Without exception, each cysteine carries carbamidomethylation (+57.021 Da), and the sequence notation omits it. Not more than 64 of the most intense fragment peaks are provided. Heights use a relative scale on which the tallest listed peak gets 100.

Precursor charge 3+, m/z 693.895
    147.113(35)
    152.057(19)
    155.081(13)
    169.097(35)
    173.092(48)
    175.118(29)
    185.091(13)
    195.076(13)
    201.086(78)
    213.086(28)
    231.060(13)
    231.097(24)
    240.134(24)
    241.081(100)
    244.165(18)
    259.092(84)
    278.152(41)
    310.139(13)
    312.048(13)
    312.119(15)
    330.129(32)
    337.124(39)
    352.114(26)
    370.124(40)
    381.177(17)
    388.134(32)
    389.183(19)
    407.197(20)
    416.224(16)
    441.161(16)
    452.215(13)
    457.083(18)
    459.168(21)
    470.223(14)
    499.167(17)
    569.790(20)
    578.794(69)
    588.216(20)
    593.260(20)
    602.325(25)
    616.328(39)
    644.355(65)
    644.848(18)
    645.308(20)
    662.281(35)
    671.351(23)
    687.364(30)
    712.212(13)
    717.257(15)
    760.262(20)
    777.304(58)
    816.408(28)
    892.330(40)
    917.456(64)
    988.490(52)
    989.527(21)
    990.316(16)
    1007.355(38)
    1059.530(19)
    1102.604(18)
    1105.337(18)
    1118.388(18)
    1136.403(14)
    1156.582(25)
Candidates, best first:
1) AEEEEEEEDDDS[+79.9663]GEEMK	0.99
Modified residues: phosphorylation on S12; Chemical formula: C76H115N18O46PS; Explained intensity: 37%; Precursor neutral mass: 2078.663 Da
Identified fragments:
    147.113(35) <y1>
    152.057(19) <unknown>
    155.081(13) <unknown>
    169.097(35) <unknown>
    173.092(48) <a2>
    175.118(29) <unknown>
    185.091(13) <unknown>
    195.076(13) <unknown>
    201.086(78) <b2>
    213.086(28) <unknown>
    231.060(13) <unknown>
    231.097(24) <unknown>
    240.134(24) <unknown>
    241.081(100) <unknown>
    244.165(18) <unknown>
    259.092(84) <unknown>
    278.152(41) <y2>
    310.139(13) <unknown>
    312.048(13) <unknown>
    312.119(15) <b3-H2O>
    330.129(32) <b3>
    337.124(39) <unknown>
    352.114(26) <unknown>
    370.124(40) <internal EEE-H2O>
    381.177(17) <unknown>
    388.134(32) <internal EEE>
    389.183(19) <y3-H2O>
    407.197(20) <y3>
    416.224(16) <unknown>
    441.161(16) <b4-H2O>
    452.215(13) <unknown>
    457.083(18) <unknown>
    459.168(21) <b4>
    470.223(14) <unknown>
    499.167(17) <unknown>
    569.790(20) <unknown>
    578.794(69) <unknown>
    588.216(20) <b5>
    593.260(20) <y5>
    602.325(25) <unknown>
    616.328(39) <unknown>
    644.355(65) <unknown>
    644.848(18) <unknown>
    645.308(20) <unknown>
    662.281(35) <y6-H3PO4>
    671.351(23) <unknown>
    687.364(30) <unknown>
    712.212(13) <unknown>
    717.257(15) <b6>
    760.262(20) <y6>
    777.304(58) <y7-H3PO4>
    816.408(28) <unknown>
    892.330(40) <y8-H3PO4>
    917.456(64) <unknown>
    988.490(52) <unknown>
    989.527(21) <unknown>
    990.316(16) <y8>
    1007.355(38) <y9-H3PO4>
    1059.530(19) <unknown>
    1102.604(18) <unknown>
    1105.337(18) <y9>
    1118.388(18) <unknown>
    1136.403(14) <y10-H3PO4>
    1156.582(25) <unknown>

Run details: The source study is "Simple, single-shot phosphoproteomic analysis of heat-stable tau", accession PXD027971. Species listed for the study: Macaca mulatta and Rattus norvegicus. Sample details: material: dorsolateral prefrontal cortex; time: 15.5 years of age; age group: young; extract: heat-stable fraction, TiO2 phosphopeptide enrichment. Protease used: trypsin. Acquired on Q Exactive.